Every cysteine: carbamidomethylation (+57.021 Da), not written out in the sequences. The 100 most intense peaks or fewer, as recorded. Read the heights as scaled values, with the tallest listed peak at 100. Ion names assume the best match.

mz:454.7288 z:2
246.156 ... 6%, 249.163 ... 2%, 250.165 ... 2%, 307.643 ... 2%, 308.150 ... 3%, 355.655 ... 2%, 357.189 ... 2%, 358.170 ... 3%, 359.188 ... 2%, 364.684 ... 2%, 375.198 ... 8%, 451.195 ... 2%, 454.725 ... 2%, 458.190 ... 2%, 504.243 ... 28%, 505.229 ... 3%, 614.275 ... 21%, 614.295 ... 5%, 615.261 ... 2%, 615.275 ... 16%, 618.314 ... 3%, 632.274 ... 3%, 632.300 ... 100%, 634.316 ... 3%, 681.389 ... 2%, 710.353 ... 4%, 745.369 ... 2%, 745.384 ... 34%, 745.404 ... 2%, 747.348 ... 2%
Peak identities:
- 246.156: y2 +AR
- 375.198: y3 +E
- 504.243: y4 +E
- 632.300: y5 +Q
- 745.384: y6 +L
- 357.189: y3-18
- 358.170: y3-17
- 614.295: y5-18
- 364.684: y6-17(2+)
- 249.163: a2
- 454.725: parent(2+)
- 458.190: internal-QEEA
Likeliest peptide: YLQEEAR - confident, 99%
Modified residues: none
Molecular formula: C39H61N11O14
Monoisotopic mass: 907.4399 Da
Intensity explained: 72%
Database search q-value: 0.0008
Observed mass: 907.443 Da
Order taken from the database: A6-R7

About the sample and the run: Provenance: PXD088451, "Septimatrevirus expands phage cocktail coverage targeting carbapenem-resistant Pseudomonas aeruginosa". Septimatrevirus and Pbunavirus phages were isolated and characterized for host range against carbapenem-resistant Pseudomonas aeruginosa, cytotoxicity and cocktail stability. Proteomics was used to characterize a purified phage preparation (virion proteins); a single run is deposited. Proteins were cut into peptides with trypsin. What were the spectra measured on? timsTOF HT.